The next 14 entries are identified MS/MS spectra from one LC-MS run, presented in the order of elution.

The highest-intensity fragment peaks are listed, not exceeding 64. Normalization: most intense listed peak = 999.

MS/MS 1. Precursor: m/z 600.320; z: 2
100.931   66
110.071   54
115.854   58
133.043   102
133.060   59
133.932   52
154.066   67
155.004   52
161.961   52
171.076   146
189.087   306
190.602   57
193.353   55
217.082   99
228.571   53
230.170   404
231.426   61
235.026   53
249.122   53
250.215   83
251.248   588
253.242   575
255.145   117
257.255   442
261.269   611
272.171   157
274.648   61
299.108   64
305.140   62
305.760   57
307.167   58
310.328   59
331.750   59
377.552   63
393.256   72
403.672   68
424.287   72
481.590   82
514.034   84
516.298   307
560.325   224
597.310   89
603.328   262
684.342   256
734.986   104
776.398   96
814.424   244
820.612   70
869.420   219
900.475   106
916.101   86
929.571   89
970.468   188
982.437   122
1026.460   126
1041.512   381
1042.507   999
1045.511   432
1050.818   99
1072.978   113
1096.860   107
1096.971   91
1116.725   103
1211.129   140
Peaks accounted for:
272.171  y2 +PR
597.310  y5 +PNN
684.342  y6 +S
869.420  y8 +GQ
516.298  b3 +(+229.16)-TGQ
603.328  b4 +S
814.424  b6 +PN
255.145  y2-17
230.170  cleaved tag
Putative IDs:
1. (+229.16)-TGQSPNNPR (high, 99%)
Modifications: a TMT 6/10/11-plex tag on the N-terminus
Molecular formula: C46[13C]4H83N16[15N]O17
Backbone bonds with an ion: 5 of 8
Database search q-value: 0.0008
Source protein: NAD(P)H oxidase (H2O2-forming) (MGAL_10B003361, A0A8B6EV54)
Location: 147-155
Neutral mass: 1198.625 Da

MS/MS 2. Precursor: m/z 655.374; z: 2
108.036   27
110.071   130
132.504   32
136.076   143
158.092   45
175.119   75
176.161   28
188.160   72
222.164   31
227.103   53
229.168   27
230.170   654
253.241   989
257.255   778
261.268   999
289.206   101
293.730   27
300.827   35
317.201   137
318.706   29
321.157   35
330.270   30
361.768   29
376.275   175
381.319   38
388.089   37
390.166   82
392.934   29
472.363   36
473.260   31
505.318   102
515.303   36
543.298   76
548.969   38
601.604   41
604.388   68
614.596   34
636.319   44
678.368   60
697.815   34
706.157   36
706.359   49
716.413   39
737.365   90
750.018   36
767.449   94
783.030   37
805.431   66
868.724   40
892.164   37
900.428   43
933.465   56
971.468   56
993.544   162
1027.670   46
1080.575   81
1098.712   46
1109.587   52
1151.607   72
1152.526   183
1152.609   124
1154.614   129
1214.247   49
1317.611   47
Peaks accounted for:
376.275  y1 +K(+229.16)
505.318  y2 +E
604.388  y3 +V
767.449  y4 +Y
993.544  y6 +PE
317.201  b1 +(+229.16)-S
543.298  b3 +PE
706.359  b4 +Y
805.431  b5 +V
289.206  a1
515.303  a3
678.368  a4
136.076  imm. Y
230.170  cleaved tag
Putative IDs:
1. (+229.16)-SPEYVEK(+229.16) (fairly high, 95%)
Modifications: a TMT 6/10/11-plex tag on the N-terminus and a TMT 6/10/11-plex tag on K7
Molecular formula: C54[13C]8H98N10[15N]2O18
Backbone bonds with an ion: 5 of 6
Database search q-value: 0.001
Neutral mass: 1308.733 Da

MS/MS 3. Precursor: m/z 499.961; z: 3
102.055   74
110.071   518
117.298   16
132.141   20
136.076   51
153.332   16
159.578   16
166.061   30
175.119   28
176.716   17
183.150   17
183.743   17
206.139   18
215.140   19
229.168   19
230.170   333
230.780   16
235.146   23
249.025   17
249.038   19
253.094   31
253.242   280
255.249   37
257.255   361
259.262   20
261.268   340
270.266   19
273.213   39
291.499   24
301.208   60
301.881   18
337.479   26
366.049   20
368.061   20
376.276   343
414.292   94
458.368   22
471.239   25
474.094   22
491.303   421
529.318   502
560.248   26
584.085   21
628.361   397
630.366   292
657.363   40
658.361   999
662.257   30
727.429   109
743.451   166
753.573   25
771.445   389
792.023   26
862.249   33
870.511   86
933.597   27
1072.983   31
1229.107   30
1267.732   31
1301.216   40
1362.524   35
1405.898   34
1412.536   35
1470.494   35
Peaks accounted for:
376.276  y1 +K(+229.16)
491.303  y2 +D
628.361  y3 +H
727.429  y4 +V
301.208  b1 +(+229.16)-A
414.292  b2 +I
529.318  b3 +D
658.361  b4 +E
771.445  b5 +I
870.511  b6 +V
273.213  a1
630.366  a4
743.451  a5
253.094  internal HD
102.055  imm. E
110.071  imm. H
230.170  cleaved tag
Putative IDs:
1. (+229.16)-AIDEIVHDK(+229.16) (high, 99%)
Modifications: a TMT 6/10/11-plex tag on the N-terminus and a TMT 6/10/11-plex tag on K9
Molecular formula: C61[13C]8H114N14[15N]2O20
Backbone bonds with an ion: 8 of 8
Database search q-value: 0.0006
Source protein: Collagen, type VI, alpha (MGAL_10B046108, A0A8B6EL31)
Location: 84-92
Neutral mass: 1496.861 Da

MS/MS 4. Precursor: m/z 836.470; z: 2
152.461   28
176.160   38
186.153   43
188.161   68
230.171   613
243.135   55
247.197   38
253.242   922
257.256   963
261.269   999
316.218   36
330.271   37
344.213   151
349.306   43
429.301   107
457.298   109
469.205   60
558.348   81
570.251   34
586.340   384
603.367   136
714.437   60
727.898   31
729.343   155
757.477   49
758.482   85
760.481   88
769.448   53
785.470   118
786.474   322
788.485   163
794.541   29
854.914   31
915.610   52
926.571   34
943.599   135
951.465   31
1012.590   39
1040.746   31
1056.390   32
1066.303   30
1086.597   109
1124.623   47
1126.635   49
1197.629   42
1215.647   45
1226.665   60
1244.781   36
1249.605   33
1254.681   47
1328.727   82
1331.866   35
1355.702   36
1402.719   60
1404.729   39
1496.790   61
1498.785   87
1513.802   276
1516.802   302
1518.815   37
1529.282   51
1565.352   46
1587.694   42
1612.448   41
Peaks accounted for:
729.343  y7
1086.597  y8 +K(+229.16)
1215.647  y9 +E
1328.727  y10 +L
344.213  b1 +(+229.16)-N
457.298  b2 +L
586.340  b3 +E
943.599  b4 +K(+229.16)
243.135  y2-18
1197.629  y9-18
926.571  b4-17
316.218  a1
429.301  a2
558.348  a3
230.171  cleaved tag
Putative IDs:
1. (+229.16)-NLEK(+229.16)PAGNEEL (fairly high, 90%)
Modifications: a TMT 6/10/11-plex tag on the N-terminus and a TMT 6/10/11-plex tag on K4
Molecular formula: C67[13C]8H124N16[15N]2O24
Backbone bonds with an ion: 4 of 10
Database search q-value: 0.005
Source protein: Thioredoxin domain-containing protein 12 (MGAL_10B077121, A0A8B6BXD2)
Location: 185-195
Neutral mass: 1670.925 Da

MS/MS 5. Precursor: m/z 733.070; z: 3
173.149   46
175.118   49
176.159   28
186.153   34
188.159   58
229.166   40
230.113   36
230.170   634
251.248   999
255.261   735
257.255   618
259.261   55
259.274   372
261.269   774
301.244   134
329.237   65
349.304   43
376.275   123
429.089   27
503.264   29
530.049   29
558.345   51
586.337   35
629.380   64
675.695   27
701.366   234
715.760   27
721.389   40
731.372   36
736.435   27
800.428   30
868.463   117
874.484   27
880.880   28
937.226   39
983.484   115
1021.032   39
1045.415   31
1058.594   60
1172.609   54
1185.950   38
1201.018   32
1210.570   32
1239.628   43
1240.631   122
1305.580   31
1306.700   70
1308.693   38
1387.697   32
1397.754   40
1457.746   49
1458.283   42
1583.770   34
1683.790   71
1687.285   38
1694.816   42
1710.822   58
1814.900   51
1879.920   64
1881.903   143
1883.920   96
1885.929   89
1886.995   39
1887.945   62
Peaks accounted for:
376.275  y1 +K(+229.16)
721.389  y4 +SEE
868.463  y5 +F
983.484  y6 +D
1397.754  y8 +GK(+229.16)
329.237  b1 +(+229.16)-V
586.337  b3 +QE
701.366  b4 +D
800.428  b5 +V
301.244  a1
558.345  a3
230.170  cleaved tag
Putative IDs:
1. (+229.16)-VQEDVGK(+229.16)DFSEEK(+229.16) (fairly high, 90%)
Modifications: a TMT 6/10/11-plex tag on the N-terminus, a TMT 6/10/11-plex tag on K7 and a TMT 6/10/11-plex tag on K13
Molecular formula: C88[13C]12H160N19[15N]3O32
Backbone bonds with an ion: 8 of 12
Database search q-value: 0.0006
Source protein: Citrate synthase (MGAL_10B048303, A0A8B6C153)
Location: 319-331
Neutral mass: 2196.188 Da

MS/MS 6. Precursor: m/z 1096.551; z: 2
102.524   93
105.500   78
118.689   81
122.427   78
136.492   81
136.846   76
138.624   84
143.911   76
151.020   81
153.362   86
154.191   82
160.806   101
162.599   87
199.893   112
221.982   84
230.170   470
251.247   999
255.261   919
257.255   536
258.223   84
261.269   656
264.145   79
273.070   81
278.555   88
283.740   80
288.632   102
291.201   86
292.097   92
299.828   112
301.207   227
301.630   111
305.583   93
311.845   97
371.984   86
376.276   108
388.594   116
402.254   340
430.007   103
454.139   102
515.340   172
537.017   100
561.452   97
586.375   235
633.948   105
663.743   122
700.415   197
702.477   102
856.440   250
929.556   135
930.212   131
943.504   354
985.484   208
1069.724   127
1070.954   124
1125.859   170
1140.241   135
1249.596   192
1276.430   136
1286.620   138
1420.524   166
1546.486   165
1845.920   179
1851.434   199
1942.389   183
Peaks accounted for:
376.276  y1 +K(+229.16)
856.440  y5
985.484  y6 +E
1249.596  y8 +TY
301.207  b1 +(+229.16)-A
402.254  b2 +T
515.340  b3 +L
586.375  b4 +A
700.415  b5 +N
943.504  b7 +QD
230.170  cleaved tag
Putative IDs:
1. (+229.16)-ATLANQDTYEGMYEK(+229.16) (high, 99%)
Modifications: a TMT 6/10/11-plex tag on the N-terminus and a TMT 6/10/11-plex tag on K15
Molecular formula: C90[13C]8H152N20[15N]2O32S
Backbone bonds with an ion: 9 of 14
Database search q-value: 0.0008
Source protein: Radial spoke head 1 homolog (MGAL_10B001811, A0A8B6D4J4)
Location: 36-50
Neutral mass: 2191.087 Da

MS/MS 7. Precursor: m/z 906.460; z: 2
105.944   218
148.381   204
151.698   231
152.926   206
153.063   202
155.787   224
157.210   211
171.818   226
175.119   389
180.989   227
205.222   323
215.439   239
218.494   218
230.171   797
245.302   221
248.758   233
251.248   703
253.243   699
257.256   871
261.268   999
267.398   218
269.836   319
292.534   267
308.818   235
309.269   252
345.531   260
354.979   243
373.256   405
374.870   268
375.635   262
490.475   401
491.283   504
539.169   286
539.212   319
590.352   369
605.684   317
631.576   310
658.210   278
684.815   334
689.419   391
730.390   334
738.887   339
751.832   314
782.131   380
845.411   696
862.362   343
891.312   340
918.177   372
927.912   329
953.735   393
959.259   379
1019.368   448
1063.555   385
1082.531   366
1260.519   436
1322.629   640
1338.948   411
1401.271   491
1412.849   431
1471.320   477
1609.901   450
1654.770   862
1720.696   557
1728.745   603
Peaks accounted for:
175.119  y1 +R
373.256  y3 +VV
730.390  y6 +QND
845.411  y7 +D
491.283  b2 +(+229.16)-NF
590.352  b3 +V
689.419  b4 +V
1082.531  b7 +YDD
230.171  cleaved tag
Putative IDs:
1. (+229.16)-NFVVYDDQNDVVR (fairly high, 90%)
Modifications: a TMT 6/10/11-plex tag on the N-terminus
Molecular formula: C77[13C]4H123N20[15N]O26
Backbone bonds with an ion: 7 of 12
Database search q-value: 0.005
Source protein: Nidogen (Entactin) (MGAL_10B003086, A0A8B6HLK7)
Location: 264-276
Neutral mass: 1810.905 Da

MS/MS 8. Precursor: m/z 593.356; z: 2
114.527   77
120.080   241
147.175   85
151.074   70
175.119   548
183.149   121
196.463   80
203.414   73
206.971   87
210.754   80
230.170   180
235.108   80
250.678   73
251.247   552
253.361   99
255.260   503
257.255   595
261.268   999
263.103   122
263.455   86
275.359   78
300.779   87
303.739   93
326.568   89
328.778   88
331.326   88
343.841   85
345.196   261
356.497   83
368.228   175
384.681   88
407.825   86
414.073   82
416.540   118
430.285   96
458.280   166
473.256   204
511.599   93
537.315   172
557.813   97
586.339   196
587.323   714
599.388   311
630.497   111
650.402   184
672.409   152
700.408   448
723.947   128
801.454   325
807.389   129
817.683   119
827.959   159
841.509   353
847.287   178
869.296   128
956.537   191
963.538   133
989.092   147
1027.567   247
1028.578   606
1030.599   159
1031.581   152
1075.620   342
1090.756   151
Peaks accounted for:
175.119  y1 +R
599.388  y5
841.509  y7 +LE
345.196  b1 +(+229.16)-D
458.280  b2 +L
587.323  b3 +E
700.408  b4 +L
801.454  b5 +T
368.228  y3-17
430.285  a2
672.409  a4
230.170  cleaved tag
Putative IDs:
1. (+229.16)-DLELTPLR (high, 98%)
Modifications: a TMT 6/10/11-plex tag on the N-terminus
Molecular formula: C50[13C]4H93N12[15N]O16
Backbone bonds with an ion: 6 of 7
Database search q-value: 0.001
Source protein: Laminin, alpha 3/5 (MGAL_10B077704, A0A8B6G9Q8)
Location: 2176-2183
Neutral mass: 1184.697 Da

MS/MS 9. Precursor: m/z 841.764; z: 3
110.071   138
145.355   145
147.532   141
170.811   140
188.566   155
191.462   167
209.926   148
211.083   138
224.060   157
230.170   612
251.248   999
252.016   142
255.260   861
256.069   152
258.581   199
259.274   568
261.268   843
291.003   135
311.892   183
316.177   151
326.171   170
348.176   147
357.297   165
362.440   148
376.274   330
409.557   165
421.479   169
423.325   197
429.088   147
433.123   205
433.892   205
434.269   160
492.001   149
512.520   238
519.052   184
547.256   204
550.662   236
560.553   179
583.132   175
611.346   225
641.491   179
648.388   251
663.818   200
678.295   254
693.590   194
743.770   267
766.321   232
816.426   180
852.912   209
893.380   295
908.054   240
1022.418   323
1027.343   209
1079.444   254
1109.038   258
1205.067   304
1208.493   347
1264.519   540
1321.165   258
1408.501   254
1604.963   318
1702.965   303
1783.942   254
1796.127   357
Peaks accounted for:
376.274  y1 +K(+229.16)
648.388  y4 +GTN
547.256  b3 +(+229.16)-SDD
678.295  b4 +M
893.380  b6 +SQ
1022.418  b7 +E
1079.444  b8 +G
1264.519  b10 +QG
316.177  y4-17(2+)
230.170  cleaved tag
Putative IDs:
1. (+229.16)-SDDMSQEGQGIIGLQSGTNK(+229.16) (fairly high, 90%)
Modifications: a TMT 6/10/11-plex tag on the N-terminus and a TMT 6/10/11-plex tag on K20
Molecular formula: C98[13C]8H177N27[15N]2O39S
Backbone bonds with an ion: 8 of 19
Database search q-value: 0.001
Source protein: Uncharacterized protein (MGAL_10B046618, A0A8B6EAN8)
Neutral mass: 2522.270 Da

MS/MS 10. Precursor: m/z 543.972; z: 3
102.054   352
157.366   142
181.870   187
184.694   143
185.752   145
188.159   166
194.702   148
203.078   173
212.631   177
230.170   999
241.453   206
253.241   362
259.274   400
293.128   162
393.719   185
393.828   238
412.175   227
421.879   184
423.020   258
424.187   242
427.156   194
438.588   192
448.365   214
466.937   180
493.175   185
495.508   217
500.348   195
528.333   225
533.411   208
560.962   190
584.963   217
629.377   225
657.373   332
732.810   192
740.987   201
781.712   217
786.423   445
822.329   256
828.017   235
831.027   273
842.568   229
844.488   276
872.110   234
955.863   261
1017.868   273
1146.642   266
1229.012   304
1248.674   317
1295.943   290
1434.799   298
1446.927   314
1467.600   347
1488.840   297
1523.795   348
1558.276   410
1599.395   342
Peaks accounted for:
844.488  y7
528.333  b3 +(+229.16)-IAN
657.373  b4 +E
786.423  b5 +E
500.348  a3
102.054  imm. E
230.170  cleaved tag
Putative IDs:
1. (+229.16)-IANEEVTNELLR (fairly high, 90%)
Modifications: a TMT 6/10/11-plex tag on the N-terminus
Molecular formula: C67[13C]4H121N18[15N]O24
Backbone bonds with an ion: 3 of 11
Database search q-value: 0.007
Source protein: TOM1-like protein 2 (MGAL_10B092367A, A0A8B6GRI0)
Location: 173-184
Neutral mass: 1628.894 Da

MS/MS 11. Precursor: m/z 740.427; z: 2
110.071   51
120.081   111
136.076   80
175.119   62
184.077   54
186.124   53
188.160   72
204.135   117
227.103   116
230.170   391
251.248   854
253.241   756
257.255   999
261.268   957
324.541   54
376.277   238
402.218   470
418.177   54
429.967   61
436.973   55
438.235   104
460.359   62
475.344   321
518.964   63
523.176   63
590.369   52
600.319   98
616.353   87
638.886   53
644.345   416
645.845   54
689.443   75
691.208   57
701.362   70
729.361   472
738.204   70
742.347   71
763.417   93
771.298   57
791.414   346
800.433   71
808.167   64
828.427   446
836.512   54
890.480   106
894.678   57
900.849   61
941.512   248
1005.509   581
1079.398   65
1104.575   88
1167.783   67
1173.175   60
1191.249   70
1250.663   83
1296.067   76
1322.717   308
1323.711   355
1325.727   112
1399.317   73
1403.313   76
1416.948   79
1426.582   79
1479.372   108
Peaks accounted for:
376.277  y1 +K(+229.16)
475.344  y2 +V
590.369  y3 +D
689.443  y4 +V
836.512  y5 +F
402.218  b2 +(+229.16)-GD
644.345  b4 +IE
791.414  b5 +F
890.480  b6 +V
1005.509  b7 +D
1104.575  b8 +V
616.353  a4
763.417  a5
120.081  imm. F
230.170  cleaved tag
Putative IDs:
1. (+229.16)-GDIEFVDVK(+229.16) (high, 99%)
Modifications: a TMT 6/10/11-plex tag on the N-terminus and a TMT 6/10/11-plex tag on K9
Molecular formula: C62[13C]8H112N12[15N]2O20
Backbone bonds with an ion: 6 of 8
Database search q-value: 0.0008
Source protein: Neuronal cell adhesion molecule (MGAL_10B030558, A0A8B6CI58)
Location: 1031-1039
Neutral mass: 1478.839 Da

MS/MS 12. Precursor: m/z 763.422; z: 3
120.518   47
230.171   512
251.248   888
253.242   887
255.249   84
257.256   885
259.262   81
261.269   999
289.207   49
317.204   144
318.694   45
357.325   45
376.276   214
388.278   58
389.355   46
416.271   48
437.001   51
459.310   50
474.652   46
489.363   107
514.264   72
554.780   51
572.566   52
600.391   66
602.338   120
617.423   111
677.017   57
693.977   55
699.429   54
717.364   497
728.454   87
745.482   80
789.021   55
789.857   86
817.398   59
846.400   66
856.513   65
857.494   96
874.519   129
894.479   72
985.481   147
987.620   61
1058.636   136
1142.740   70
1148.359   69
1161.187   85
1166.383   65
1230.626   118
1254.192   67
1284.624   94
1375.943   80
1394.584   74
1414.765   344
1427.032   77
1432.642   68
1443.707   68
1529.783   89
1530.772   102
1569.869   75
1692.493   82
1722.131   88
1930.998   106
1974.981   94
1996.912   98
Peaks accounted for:
376.276  y1 +K(+229.16)
489.363  y2 +L
617.423  y3 +Q
745.482  y4 +Q
874.519  y5 +E
987.620  y6 +L
1058.636  y7 +A
317.204  b1 +(+229.16)-S
416.271  b2 +V
602.338  b4 +AD
717.364  b5 +D
846.400  b6 +E
1230.626  b9 +RID
1414.765  b11 +AL
600.391  y3-17
728.454  y4-17
856.513  y5-18
857.494  y5-17
985.481  b7-17
1284.624  b10-17
289.207  a1
388.278  a2
459.310  a3
514.264  internal DERI
230.171  cleaved tag
Putative IDs:
1. (+229.16)-SVADDERIDALEQQLK(+229.16) (high, 99%)
Modifications: a TMT 6/10/11-plex tag on the N-terminus and a TMT 6/10/11-plex tag on K16
Molecular formula: C92[13C]8H168N24[15N]2O34
Backbone bonds with an ion: 12 of 15
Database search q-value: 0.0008
Source protein: Tropomyosin (MGAL_10B038529, A0A8B6F4Z9)
Location: 134-149
Neutral mass: 2287.244 Da

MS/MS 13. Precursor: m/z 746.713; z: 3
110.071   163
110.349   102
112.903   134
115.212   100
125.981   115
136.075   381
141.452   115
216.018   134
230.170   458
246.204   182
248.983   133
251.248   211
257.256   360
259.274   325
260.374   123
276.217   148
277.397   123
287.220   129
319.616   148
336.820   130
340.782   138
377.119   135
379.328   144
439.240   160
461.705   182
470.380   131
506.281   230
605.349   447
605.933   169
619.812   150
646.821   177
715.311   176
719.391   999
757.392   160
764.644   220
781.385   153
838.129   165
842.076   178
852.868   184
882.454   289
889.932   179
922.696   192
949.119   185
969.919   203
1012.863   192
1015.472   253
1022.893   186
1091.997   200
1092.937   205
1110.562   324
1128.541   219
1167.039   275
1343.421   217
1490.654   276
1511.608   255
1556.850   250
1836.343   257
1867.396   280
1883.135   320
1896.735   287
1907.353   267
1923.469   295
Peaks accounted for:
757.392  y7
1015.472  y9 +EE
506.281  b2 +(+229.16)-FE
605.349  b3 +V
719.391  b4 +N
882.454  b5 +Y
1110.562  b7 +LD
110.071  imm. H
136.075  imm. Y
230.170  cleaved tag
Putative IDs:
1. (+229.16)-FEVNYLDIEETSHSGLR (fairly high, 90%)
Modifications: a TMT 6/10/11-plex tag on the N-terminus
Molecular formula: C96[13C]4H153N24[15N]O33
Backbone bonds with an ion: 7 of 16
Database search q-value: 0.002
Neutral mass: 2237.117 Da

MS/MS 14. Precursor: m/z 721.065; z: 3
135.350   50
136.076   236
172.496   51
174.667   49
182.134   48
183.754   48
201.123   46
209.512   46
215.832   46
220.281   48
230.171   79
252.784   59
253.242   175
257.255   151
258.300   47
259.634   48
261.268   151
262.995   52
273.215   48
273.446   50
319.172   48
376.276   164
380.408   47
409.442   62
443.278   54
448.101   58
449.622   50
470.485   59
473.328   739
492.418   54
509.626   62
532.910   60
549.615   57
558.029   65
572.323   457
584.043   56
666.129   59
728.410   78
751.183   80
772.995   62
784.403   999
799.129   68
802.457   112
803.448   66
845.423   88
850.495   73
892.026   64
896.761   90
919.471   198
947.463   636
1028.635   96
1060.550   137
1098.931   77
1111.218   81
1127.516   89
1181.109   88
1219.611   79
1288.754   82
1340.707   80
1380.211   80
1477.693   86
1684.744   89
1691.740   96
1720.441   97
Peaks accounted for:
376.276  y1 +K(+229.16)
473.328  y2 +P
802.457  y5 +DVD
443.278  b2 +(+229.16)-NV
572.323  b3 +E
784.403  b5 +PD
947.463  b6 +Y
1060.550  b7 +L
919.471  a6
201.123  internal VT
136.076  imm. Y
230.171  cleaved tag
Putative IDs:
1. (+229.16)-NVEPDYLVTVDVDPK(+229.16) (high, 99%)
Modifications: a TMT 6/10/11-plex tag on the N-terminus and a TMT 6/10/11-plex tag on K15
Molecular formula: C92[13C]8H159N19[15N]2O31
Backbone bonds with an ion: 8 of 14
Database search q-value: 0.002
Neutral mass: 2160.173 Da

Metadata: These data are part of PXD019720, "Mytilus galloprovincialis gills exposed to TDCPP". organism=Mytilus galloprovincialis. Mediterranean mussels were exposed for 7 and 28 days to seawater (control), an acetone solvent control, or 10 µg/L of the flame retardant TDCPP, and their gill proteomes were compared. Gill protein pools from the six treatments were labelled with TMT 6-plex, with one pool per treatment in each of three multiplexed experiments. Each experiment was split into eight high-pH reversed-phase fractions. Proteolysis was carried out with trypsin. Note that the instrument was LTQ Orbitrap Elite.